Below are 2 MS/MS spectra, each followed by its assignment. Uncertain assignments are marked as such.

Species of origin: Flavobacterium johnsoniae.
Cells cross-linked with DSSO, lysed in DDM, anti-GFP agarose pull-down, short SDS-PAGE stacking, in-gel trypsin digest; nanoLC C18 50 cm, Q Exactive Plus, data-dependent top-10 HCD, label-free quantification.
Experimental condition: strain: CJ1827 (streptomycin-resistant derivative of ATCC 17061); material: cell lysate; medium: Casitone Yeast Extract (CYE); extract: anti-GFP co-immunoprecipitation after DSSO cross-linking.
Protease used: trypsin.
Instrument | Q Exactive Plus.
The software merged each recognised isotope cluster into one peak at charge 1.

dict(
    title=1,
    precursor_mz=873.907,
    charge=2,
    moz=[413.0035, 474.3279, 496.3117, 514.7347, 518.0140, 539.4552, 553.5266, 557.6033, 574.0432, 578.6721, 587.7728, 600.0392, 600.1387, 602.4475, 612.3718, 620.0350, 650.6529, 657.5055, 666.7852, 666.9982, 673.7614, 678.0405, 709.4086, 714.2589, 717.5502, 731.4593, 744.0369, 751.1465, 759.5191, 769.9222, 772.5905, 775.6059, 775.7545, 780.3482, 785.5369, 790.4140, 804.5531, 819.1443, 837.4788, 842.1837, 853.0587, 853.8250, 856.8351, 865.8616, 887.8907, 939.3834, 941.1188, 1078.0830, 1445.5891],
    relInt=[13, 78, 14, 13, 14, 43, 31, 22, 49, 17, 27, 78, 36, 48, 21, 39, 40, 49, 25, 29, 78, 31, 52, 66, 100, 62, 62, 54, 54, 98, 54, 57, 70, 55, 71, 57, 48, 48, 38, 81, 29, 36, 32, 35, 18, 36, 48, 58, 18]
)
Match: not identified

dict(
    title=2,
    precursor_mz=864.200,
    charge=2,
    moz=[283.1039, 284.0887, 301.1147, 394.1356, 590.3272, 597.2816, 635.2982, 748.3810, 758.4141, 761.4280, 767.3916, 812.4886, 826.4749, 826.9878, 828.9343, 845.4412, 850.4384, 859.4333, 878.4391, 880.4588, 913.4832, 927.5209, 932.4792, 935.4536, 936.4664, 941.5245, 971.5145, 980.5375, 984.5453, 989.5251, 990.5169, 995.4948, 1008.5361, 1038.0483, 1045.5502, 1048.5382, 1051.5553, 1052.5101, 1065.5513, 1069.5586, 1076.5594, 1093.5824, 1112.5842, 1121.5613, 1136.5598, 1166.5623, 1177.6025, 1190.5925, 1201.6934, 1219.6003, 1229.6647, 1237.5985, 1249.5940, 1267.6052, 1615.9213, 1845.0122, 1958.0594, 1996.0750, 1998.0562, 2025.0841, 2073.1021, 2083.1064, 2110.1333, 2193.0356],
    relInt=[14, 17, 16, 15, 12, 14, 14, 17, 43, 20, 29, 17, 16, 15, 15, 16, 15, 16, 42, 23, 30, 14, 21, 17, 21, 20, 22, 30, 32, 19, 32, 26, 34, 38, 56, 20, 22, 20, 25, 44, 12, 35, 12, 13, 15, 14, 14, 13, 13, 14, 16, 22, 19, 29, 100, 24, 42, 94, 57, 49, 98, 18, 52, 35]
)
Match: unassigned